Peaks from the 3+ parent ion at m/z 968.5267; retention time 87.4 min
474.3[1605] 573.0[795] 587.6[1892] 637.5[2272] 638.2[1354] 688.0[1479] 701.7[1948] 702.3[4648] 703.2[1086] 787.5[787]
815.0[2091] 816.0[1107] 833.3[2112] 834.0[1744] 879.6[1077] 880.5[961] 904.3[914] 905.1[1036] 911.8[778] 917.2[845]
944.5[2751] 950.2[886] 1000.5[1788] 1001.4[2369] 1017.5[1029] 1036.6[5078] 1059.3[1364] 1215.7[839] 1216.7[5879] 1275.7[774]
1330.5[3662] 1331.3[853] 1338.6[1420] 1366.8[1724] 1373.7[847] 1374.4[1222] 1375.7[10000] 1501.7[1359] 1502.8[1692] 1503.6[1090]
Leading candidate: [+229.1629]-K[+229.1629]AEK[+229.1629]EEPEEELAPFDVEAR 0.99
Chemical formula: C120[13C]12H210N27[15N]3O42 | Monoisotopic mass: 2902.5533 Da | Mass error: +1.7 ppm | Taxon: Paratrimastix pyriformis | Precursor neutral mass: 2902.558 Da | Order taken from the database: A2-E3, P7-E8, P13-D15, V16-R19
Marked peaks: y(4) at 474.3, b(4)^2 at 573.0, b(1) at 587.6, b(5)^2 at 637.5, y(11)^2 at 638.2, b(6)^2 or y(12)^2 at 702.3, b(3) at 787.5, b(8)^2 at 815.0, y(7) at 833.3, b(9)^2 at 879.6, y(8) at 904.3, b(10)^2 at 944.5, b(11)^2 or y(9)-NH3 at 1000.5, y(9) at 1017.5, b(12)^2 at 1036.6, y(16)^2 at 1059.3, b(15)^2 at 1215.7, y(11) at 1275.7, y(13) at 1501.7

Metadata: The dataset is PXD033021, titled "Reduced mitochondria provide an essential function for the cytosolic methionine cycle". The origin of the sample is Paratrimastix pyriformis. Peptides were generated by digestion with trypsin. Acquired on Orbitrap Fusion with CID. The fragment scans are low resolution (about ±0.5 m/z).